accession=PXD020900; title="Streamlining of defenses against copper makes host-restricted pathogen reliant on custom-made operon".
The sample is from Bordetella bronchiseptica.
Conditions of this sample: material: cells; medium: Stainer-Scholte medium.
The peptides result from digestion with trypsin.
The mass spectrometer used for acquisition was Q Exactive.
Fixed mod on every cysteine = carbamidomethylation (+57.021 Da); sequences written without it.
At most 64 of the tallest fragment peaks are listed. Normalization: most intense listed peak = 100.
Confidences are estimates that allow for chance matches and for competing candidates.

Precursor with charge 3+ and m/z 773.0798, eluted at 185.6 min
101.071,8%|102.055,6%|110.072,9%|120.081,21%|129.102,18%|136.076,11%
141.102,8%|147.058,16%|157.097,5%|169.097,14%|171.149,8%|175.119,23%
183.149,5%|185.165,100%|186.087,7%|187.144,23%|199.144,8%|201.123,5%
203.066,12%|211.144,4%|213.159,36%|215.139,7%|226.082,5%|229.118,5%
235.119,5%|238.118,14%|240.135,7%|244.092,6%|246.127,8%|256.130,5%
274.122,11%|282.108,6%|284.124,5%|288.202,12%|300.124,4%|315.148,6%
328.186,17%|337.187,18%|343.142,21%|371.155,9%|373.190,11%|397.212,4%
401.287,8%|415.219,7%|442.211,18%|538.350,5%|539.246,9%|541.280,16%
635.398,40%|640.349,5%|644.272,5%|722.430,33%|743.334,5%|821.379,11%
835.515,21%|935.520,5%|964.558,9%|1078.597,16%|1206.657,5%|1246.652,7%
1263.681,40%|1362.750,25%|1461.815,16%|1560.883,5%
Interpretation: unassigned
Observed mass: 2316.218 Da